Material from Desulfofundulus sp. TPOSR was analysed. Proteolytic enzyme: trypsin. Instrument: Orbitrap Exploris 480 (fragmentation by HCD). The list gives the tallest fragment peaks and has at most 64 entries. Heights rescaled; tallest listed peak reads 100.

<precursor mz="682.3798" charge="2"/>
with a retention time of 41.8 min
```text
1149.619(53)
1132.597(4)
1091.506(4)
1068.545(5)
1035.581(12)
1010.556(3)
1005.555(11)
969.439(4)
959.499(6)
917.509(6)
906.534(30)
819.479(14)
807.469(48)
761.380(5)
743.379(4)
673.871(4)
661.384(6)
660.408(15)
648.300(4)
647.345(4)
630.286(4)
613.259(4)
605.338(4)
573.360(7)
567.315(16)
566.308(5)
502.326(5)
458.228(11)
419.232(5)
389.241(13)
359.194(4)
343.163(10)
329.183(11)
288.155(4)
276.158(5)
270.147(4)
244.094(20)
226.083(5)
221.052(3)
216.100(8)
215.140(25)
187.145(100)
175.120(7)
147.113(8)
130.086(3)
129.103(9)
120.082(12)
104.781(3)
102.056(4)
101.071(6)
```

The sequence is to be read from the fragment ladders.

Neutral precursor mass: 1362.745 Da, from m/z 682.3798 at charge 2+.

y series (read from the C-terminus; start 19.018, water plus a proton):
y1 147.113: +128.095 = K
y2 276.158: +129.045 = E
y3 389.241: +113.083 = L/I
y4 502.326: +113.085 = L/I
y5 573.360: +71.034 = A
y7 807.469: +234.109 = a gap (could be A + Y, or F + S, or H + P, in either order)
y8 906.534: +99.065 = V
y9 1035.581: +129.047 = E
y10 1149.619: +114.038 = N
From the last y ion to the intact peptide (MH+): 214.13 = a gap (could be L/I + T, in either order)

From the N-terminus, the b series, with one proton (1.007) as its origin:
b2 215.140: +214.133 = a gap (could be L/I + T, in either order)
b3 329.183: +114.043 = N
b4 458.228: +129.045 = E

These steps get as far as {214.133}NEV{234.109}ALLEK, leaving the gaps open. I and L are not distinguished.

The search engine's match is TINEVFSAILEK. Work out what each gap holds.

TI accounts for the 214.133 gap (calc. 214.132).
FS accounts for the 234.109 gap (calc. 234.100).
Calculated mass 1362.739 Da; observed 1362.745 Da.

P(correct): 99%
Explained peaks: 147.113 [y1]; 276.158 [y2]; 389.241 [y3]; 502.326 [y4]; 573.360 [y5]; 807.469 [y7]; 906.534 [y8]; 1035.581 [y9]; 1149.619 [y10]; 215.140 [b2]; 329.183 [b3]; 458.228 [b4]; 129.103 [y1-H2O]; 130.086 [y1-NH3]; 1132.597 [y10-NH3]; 566.308 [y10-H2O++]; 187.145 [a2]; 673.871 [parent-NH3++]; 216.100 [int. NE-CO]; 226.083 [int. NE-H2O]; 244.094 [int. NE]; 343.163 [int. NEV]; 419.232 [int. FSAI]; 102.056 [Imm-E]; 120.082 [Imm-F]